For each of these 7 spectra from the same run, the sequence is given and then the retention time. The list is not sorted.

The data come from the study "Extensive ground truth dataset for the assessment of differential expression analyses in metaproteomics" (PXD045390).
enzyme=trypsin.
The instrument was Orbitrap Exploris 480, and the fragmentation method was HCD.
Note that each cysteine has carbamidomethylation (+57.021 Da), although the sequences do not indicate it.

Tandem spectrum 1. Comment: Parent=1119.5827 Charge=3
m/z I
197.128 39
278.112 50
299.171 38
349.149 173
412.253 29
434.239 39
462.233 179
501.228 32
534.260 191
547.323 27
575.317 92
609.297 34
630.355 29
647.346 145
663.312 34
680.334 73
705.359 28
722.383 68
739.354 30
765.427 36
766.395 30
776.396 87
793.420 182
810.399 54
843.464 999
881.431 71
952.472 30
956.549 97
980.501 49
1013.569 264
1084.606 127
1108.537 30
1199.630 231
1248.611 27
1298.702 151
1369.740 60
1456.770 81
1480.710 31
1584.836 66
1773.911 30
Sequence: YNAIIFAPIDVDAGAAAVQSAVDAGIPVIGSNTR
Confidence: 0.99
Alternatives: none
Peak assignments:
| m/z | ion |
|---|---|
| 197.13 | internal PV |
| 278.11 | b2 |
| 299.17 | internal NAI |
| 349.15 | b3 |
| 412.25 | internal NAII |
| 434.24 | a4 |
| 462.23 | b4 |
| 534.26 | y5 |
| 547.32 | a5 |
| 575.32 | b5 |
| 647.35 | y6 |
| 705.36 | b6-NH3 |
| 722.38 | b6 |
| 765.43 | a7 |
| 776.40 | b7-NH3 |
| 793.42 | b7 |
| 843.46 | y8 |
| 956.55 | y9 |
| 1013.57 | y10 |
| 1084.61 | y11 |
| 1199.63 | y12 |
| 1298.70 | y13 |
| 1369.74 | y14 |
| 1456.77 | y15 |
| 1584.84 | y16 |
RT: 130.0 min

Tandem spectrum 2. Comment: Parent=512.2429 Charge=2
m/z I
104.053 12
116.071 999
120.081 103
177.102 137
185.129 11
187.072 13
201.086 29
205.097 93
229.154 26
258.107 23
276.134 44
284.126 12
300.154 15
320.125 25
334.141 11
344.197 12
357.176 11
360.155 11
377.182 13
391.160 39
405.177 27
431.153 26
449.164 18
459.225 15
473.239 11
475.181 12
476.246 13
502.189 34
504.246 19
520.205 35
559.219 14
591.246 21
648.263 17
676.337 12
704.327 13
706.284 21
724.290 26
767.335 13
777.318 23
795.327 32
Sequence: GFAEGFDALP
Confidence: 0.99
Alternatives: none
Peak assignments:
| m/z | ion |
|---|---|
| 116.07 | y1 |
| 120.08 | imm. F |
| 177.10 | a2 |
| 185.13 | internal AL |
| 187.07 | internal EG |
| 201.09 | internal AE |
| 205.10 | b2 |
| 229.15 | y2 |
| 258.11 | internal AEG |
| 276.13 | b3 |
| 300.15 | internal DAL |
| 320.13 | internal GFD |
| 334.14 | internal EGF |
| 377.18 | a4 |
| 391.16 | internal GFDA |
| 405.18 | b4 |
| 449.16 | internal EGFD |
| 706.28 | b7-H2O |
| 724.29 | b7 |
| 767.34 | a8 |
| 777.32 | b8-H2O |
| 795.33 | b8 |
RT: 118.1 min

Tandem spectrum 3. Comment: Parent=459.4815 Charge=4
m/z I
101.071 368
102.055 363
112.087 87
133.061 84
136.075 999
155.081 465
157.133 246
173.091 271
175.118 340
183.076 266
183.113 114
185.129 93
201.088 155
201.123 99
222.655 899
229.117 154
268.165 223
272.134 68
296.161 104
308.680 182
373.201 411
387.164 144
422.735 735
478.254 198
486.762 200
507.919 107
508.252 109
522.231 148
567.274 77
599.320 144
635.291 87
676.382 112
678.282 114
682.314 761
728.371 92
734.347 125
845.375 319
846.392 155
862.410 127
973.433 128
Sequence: EAIDRDYQVEGDLRR
Confidence: 0.99
Alternatives: none
Peak assignments:
| m/z | ion |
|---|---|
| 101.07 | imm. Q |
| 102.06 | a1 |
| 112.09 | imm. R-NH3 |
| 136.08 | imm. Y |
| 157.13 | internal AI-CO |
| 173.09 | a2 |
| 175.12 | y1 |
| 183.08 | b2-H2O |
| 185.13 | internal AI |
| 201.09 | b2 |
| 201.12 | internal ID-CO |
| 222.66 | y3++ |
| 229.12 | internal ID |
| 272.13 | internal DR |
| 296.16 | b3-H2O |
| 308.68 | y5++ |
| 373.20 | y6++ |
| 387.16 | internal DRD |
| 422.74 | y7++ |
| 478.25 | y8-NH3++ |
| 486.76 | y8++ |
| 507.92 | y12+++ |
| 508.25 | y12+++ M+1 |
| 599.32 | y5-NH3 |
| 682.31 | b6-H2O |
| 728.37 | y6-NH3 |
| 845.38 | b7-H2O |
| 973.43 | b8-H2O |
RT: 53.3 min

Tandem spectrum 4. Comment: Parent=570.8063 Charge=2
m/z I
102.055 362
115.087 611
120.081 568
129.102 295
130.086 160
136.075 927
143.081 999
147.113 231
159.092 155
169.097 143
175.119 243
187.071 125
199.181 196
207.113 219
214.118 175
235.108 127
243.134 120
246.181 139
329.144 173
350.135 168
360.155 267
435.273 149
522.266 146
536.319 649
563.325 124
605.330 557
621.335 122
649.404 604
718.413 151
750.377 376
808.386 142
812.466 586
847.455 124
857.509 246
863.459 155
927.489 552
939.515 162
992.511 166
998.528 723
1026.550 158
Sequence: AAADYLTLFR
Confidence: 0.99
Alternatives: none
Peak assignments:
| m/z | ion |
|---|---|
| 115.09 | a2 |
| 120.08 | imm. F |
| 136.08 | imm. Y |
| 143.08 | b2 |
| 175.12 | y1 |
| 187.07 | internal AD |
| 214.12 | b3 |
| 329.14 | b4 |
| 350.14 | internal ADY |
| 435.27 | y3 |
| 536.32 | y4 |
| 649.40 | y5 |
| 812.47 | y6 |
| 927.49 | y7 |
| 998.53 | y8 |
Likely co-fragmented peptide: VEHGVVEIELPFDVK (3+, m/z 570.64): y1 147.11, y2 246.18, b5 522.27, y5 605.33, b6 621.34, y6 718.41, b7 750.38, y7 847.46, b8 863.46, b9 992.51
RT: 105.7 min

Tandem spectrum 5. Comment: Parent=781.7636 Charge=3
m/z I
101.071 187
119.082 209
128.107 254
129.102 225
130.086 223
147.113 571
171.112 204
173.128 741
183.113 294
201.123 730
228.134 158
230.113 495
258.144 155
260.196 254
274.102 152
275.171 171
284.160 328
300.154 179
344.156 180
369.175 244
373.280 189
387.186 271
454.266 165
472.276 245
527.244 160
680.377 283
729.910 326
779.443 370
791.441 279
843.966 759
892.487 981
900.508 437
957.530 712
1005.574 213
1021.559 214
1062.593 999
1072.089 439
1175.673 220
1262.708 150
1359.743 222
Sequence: VTTQNLEVVSTDEDRGLILIK
Confidence: 0.99
Alternatives: none
Peak assignments:
| m/z | ion |
|---|---|
| 101.07 | imm. Q |
| 129.10 | y1-H2O |
| 130.09 | y1-NH3 |
| 147.11 | y1 |
| 173.13 | a2 |
| 183.11 | b2-H2O |
| 201.12 | b2 |
| 228.13 | internal NL |
| 230.11 | internal TQ |
| 260.20 | y2 |
| 284.16 | b3-H2O |
| 344.16 | internal TQN |
| 373.28 | y3 |
| 527.24 | b5-NH3 |
| 680.38 | y12++ |
| 729.91 | y13++ |
| 779.44 | y14++ |
| 843.97 | y15++ |
| 900.51 | y16++ |
| 957.53 | y17++ |
| 1021.56 | y18++ |
| 1072.09 | y19++ |
| 1359.74 | y12 |
Likely co-fragmented peptide: LGESLGITFQQIQK (2+, m/z 781.43): b2 171.11, y2 275.17, b3 300.15, b4 387.19, y6 791.44, y7 892.49, y8 1005.57, y9 1062.59, y10 1175.67, y11 1262.71
RT: 99.1 min

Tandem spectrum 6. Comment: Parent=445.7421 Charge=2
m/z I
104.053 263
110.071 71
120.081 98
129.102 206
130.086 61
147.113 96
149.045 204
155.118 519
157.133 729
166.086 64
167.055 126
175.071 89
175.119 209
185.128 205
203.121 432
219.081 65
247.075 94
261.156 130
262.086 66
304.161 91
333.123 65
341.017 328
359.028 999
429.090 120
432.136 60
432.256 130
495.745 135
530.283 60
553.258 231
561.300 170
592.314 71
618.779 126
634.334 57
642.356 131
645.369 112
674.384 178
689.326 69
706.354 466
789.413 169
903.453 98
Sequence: ALNM[Oxidation]AINK
Confidence: 0.98
Alternatives: none
Peak assignments:
| m/z | ion |
|---|---|
| 104.05 | imm. M |
| 129.10 | y1-H2O |
| 130.09 | y1-NH3 |
| 147.11 | y1 |
| 157.13 | a2 |
| 185.13 | b2 |
| 261.16 | y2 |
| 333.12 | internal NM[Oxidation]A |
| 592.31 | y5 |
| 642.36 | y6-CH4SO |
| 689.33 | y6-NH3 |
| 706.35 | y6 |
Likely co-fragmented peptide: VMDSNDLEKER (3+, m/z 445.88): y1 175.12, y2 304.16, y3 432.26, y4 561.30, y5 674.38, y6 789.41, y7 903.45
RT: 42.0 min

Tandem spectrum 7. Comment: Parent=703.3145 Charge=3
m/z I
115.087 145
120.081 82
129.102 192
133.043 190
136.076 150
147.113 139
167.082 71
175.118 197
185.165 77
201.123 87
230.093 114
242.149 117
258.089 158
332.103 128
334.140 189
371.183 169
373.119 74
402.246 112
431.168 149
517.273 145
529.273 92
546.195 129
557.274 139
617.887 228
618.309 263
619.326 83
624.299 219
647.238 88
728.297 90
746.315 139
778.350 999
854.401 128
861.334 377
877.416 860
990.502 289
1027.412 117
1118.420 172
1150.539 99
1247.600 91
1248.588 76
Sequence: CGNVDTVDPCIVCTDVQR
Confidence: 0.99
Alternatives: none
Peak assignments:
| m/z | ion |
|---|---|
| 133.04 | a1 |
| 175.12 | y1 |
| 201.12 | internal TV |
| 230.09 | internal PC-CO |
| 258.09 | internal PC |
| 332.10 | b3 |
| 373.12 | internal DPC |
| 402.25 | y3 |
| 431.17 | b4 |
| 517.27 | y4 |
| 546.20 | b5 |
| 618.31 | y5 |
| 624.30 | y10++ |
| 647.24 | b6 |
| 728.30 | b7-H2O |
| 746.32 | b7 |
| 778.35 | y6 |
| 861.33 | b8 |
| 877.42 | y7 |
| 990.50 | y8 |
| 1118.42 | b10 |
| 1150.54 | y9 |
| 1247.60 | y10 |
RT: 82.4 min